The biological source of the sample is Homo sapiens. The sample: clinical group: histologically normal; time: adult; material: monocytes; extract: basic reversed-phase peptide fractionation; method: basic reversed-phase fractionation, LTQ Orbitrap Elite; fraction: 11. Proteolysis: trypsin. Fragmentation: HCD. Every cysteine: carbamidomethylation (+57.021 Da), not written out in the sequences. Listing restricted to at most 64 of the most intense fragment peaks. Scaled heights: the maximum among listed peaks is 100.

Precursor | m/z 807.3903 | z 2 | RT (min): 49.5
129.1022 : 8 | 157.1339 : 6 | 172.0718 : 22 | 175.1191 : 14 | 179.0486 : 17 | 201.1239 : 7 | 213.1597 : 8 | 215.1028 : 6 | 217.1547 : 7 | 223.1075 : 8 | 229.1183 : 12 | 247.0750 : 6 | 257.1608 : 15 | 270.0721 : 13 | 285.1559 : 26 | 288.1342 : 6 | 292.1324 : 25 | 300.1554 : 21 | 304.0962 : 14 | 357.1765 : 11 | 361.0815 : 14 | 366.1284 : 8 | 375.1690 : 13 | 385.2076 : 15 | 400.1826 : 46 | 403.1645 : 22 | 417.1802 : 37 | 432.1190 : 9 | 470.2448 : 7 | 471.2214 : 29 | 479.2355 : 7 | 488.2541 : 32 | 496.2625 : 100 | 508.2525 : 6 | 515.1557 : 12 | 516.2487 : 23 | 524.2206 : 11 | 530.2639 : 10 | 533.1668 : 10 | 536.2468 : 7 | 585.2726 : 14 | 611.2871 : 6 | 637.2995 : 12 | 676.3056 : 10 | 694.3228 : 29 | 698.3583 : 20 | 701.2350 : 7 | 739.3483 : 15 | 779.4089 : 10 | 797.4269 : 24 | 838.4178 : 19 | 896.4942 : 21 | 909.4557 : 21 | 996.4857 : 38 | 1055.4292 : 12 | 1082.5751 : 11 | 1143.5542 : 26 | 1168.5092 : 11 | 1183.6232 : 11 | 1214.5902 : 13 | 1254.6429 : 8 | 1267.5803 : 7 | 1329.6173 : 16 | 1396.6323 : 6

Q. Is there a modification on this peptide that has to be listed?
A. Yep: carbamylation on the N-terminus.

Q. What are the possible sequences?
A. [Carbamyl]-GALDAFSAVQDPHSR, probability 99%

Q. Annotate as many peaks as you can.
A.
- b2, 172.0718
- y1, 175.1191
- int. LD-CO, 201.1239
- int. LD, 229.1183
- a3, 257.1608
- b3, 285.1559
- int. ALD, 300.1554
- b4, 400.1826
- b5, 471.2214
- y4-NH3, 479.2355
- y4, 496.2625
- y5, 611.2871
- y6, 739.3483
- y7, 838.4178
- y8, 909.4557
- y9, 996.4857
- y10, 1143.5542
- y11, 1214.5902
- y12, 1329.6173

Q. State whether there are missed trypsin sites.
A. None were missed.